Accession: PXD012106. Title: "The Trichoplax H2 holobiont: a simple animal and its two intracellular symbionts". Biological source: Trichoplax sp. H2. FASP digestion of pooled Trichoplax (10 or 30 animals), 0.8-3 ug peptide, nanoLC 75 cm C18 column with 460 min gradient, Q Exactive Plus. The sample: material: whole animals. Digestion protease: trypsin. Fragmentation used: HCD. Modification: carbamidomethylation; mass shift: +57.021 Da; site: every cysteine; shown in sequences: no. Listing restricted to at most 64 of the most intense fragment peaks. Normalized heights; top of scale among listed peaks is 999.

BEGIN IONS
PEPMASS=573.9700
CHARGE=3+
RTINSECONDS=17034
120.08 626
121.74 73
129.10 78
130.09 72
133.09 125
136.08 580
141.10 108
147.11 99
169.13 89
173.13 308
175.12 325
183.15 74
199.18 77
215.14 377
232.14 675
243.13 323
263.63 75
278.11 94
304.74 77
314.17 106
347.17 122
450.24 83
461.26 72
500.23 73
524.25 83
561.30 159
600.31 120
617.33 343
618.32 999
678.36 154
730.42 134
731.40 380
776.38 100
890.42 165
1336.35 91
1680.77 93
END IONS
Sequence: IEALDAYNVIGTIN(+0.98)GR, probability 99%
Mass error: +2.5 ppm | Bonds covered: 10 of 15 | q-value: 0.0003 | Source protein: glutamate carboxypeptidase II (TRIADDRAFT_64334, B3SAI0) | Measured neutral mass: 1718.888 Da
Annotation: 618.32 = y6, 232.14 = y2, 136.08 = Imm-Y, 731.40 = y7, 215.14 = a2, 175.12 = y1, 243.13 = b2, 890.42 = b8, 561.30 = y5, 347.17 = y3, 600.31 = y6-H2O, 314.17 = b3, 776.38 = b7, 278.11 = int YN